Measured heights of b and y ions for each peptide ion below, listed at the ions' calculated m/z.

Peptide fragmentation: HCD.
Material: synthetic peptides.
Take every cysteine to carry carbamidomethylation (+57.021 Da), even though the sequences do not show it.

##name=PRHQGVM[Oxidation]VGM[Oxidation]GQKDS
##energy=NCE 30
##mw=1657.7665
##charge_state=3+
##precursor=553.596
# 质荷比,相对强度,归属
106.050,5,y1
254.161,6,b2
260.143,10,b4++
288.654,23,b5++
338.188,46,b6++
349.172,17,y3
391.220,16,b3
411.706,100,b7++
461.240,29,b8++
489.751,21,b9++
534.252,14,y5
563.268,15,b10++
576.300,13,b5
655.808,17,b12++
675.369,23,b6
681.287,9,y6
719.856,8,b13++
738.309,45,y7
837.377,22,y8
984.412,15,y9

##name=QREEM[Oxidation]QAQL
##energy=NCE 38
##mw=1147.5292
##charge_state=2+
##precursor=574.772
# 质荷比,相对强度,归属
132.102,24,y1
260.160,17,y2
272.130,7,b4++
285.167,16,b2
331.198,2,y3
345.647,60,b5++
409.677,21,b6++
414.210,7,b3
445.195,10,b7++
543.252,79,b4
690.288,100,b5
818.346,55,b6
889.383,39,b7
1017.442,8,b8

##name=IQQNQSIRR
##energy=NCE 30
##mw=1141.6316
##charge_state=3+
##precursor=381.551
# 质荷比,相对强度,归属
175.119,24,y1
242.150,4,b2
266.172,1,y4++
330.201,4,y5++
387.222,16,y6++
444.304,1,y3
451.252,70,y7++
515.281,100,y8++
531.336,4,y4
659.395,2,y5
773.438,3,y6

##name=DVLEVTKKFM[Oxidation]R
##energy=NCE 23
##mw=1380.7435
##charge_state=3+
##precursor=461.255
# 质荷比,相对强度,归属
215.103,13,b2
328.187,1,b3
413.734,2,y6++
463.268,7,y7++
527.789,19,y8++
584.331,100,y9++

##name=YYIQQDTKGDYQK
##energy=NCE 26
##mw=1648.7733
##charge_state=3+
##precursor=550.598
# 质荷比,相对强度,归属
147.113,6,y1
275.171,1,y2
327.134,35,b2
369.693,1,y6++
420.217,12,y7++
438.235,5,y3
440.218,3,b3
477.730,2,y8++
541.759,9,y9++
605.789,24,y10++
606.780,3,b10++
610.283,6,y5
662.331,100,y11++
743.862,29,y12++
839.426,2,y7
954.453,2,y8
1082.511,4,y9

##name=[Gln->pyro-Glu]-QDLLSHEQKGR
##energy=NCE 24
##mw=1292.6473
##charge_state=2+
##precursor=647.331
# 质荷比,相对强度,归属
175.119,8,y1
232.140,24,y2
340.150,11,b3
360.235,21,y3
377.701,35,y6++
421.217,79,y7++
453.234,16,b4
477.759,30,y8++
488.294,41,y4
534.301,100,y9++
540.266,14,b5
617.337,54,y5
677.325,23,b6
754.395,46,y6
806.368,29,b7
841.427,55,y7
934.427,9,b8
1062.521,17,b9

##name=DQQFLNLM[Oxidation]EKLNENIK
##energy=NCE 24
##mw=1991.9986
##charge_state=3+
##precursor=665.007
# 质荷比,相对强度,归属
147.113,3,y1
244.093,42,b2
372.151,18,b3
374.240,2,y3
519.220,8,b4
567.795,6,y9++
617.325,4,y5
624.337,11,y10++
632.304,5,b5
681.358,34,y11++
730.409,3,y6
737.900,62,y12++
811.435,100,y13++
875.464,100,y14++
987.547,2,y8

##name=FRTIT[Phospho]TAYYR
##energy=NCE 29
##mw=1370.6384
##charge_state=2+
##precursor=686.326
# 质荷比,相对强度,归属
175.119,52,y1
304.177,26,b2
338.182,18,y2
405.224,10,b3
501.246,23,y3
518.309,17,b4
572.283,17,y4
673.330,100,y5
871.407,11,b7
1034.471,16,b8
1068.476,11,y8

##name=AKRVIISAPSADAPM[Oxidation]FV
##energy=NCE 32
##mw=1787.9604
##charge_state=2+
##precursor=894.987
# 质荷比,相对强度,归属
265.155,12,y2
356.240,4,b3
412.190,10,y3
420.277,2,b8++
455.309,3,b4
468.803,2,b9++
509.243,91,y4
512.319,1,b10++
547.838,3,b11++
568.393,9,b5
580.280,9,y5
605.351,17,b12++
640.870,15,b13++
681.477,20,b6
689.396,10,b14++
762.914,10,b15++
768.509,8,b7
836.448,4,b16++
839.546,35,b8
936.599,3,b9
950.429,8,y9
1023.631,4,b10
1094.668,9,b11
1209.695,100,b12
1280.732,74,b13
1524.820,2,b15

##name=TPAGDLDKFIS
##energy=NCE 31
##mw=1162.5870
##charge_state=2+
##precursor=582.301
# 质荷比,相对强度,归属
106.050,13,y1
199.108,74,b2
219.134,38,y2
270.145,39,b3
327.166,10,b4
399.703,8,b8++
442.193,17,b5
473.237,70,b9++
494.297,10,y4
529.779,43,b10++
531.777,100,y10++
555.277,12,b6
609.324,10,y5
670.304,30,b7
722.408,12,y6
798.399,54,b8
837.435,8,y7
894.457,32,y8
945.468,81,b9
965.494,39,y9
1058.552,8,b10
1062.547,5,y10

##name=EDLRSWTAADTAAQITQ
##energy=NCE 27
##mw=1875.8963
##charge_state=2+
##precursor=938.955
# 质荷比,相对强度,归属
147.076,41,y1
248.124,100,y2
361.208,18,y3
489.267,13,y4
514.262,5,b4
515.751,2,b9++
560.304,6,y5
573.265,5,b10++
601.294,4,b5
623.789,20,b11++
631.341,2,y6
659.307,15,b12++
694.826,17,b13++
732.389,2,y7
758.855,13,b14++
787.373,9,b6
815.397,11,b15++
865.921,9,b16++
888.421,9,b7
959.458,12,b8
989.490,1,y10
1030.495,14,b9
1145.522,15,b10
1246.570,10,b11
1317.607,16,b12
1388.644,24,b13
1516.703,24,b14
1629.787,21,b15
1730.834,4,b16

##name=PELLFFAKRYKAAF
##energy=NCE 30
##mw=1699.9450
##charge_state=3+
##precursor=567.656
# 质荷比,相对强度,归属
166.086,93,y1
227.103,68,b2
237.123,10,y2
340.187,28,b3
453.271,7,b4
477.780,5,y8++
551.314,13,y9++
551.824,11,b9++
600.339,4,b5
624.848,53,y10++
633.356,4,b10++
681.390,51,y11++
697.403,10,b11++
732.922,7,b12++
737.932,100,y12++
768.440,11,b13++
802.453,82,y13++
883.515,6,y7
954.552,9,y8
1101.620,9,y9
1102.641,3,b9
1248.689,7,y10

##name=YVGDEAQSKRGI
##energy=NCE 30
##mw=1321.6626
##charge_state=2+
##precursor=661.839
# 质荷比,相对强度,归属
263.139,37,b2
320.160,6,b3
345.224,7,y3
435.187,8,b4
444.749,8,y8++
530.773,70,y10++
560.352,21,y5
567.781,8,b10++
580.307,28,y11++
635.267,10,b6
688.410,17,y6
759.447,22,y7
888.490,22,y8
1003.517,7,y9
1060.538,100,y10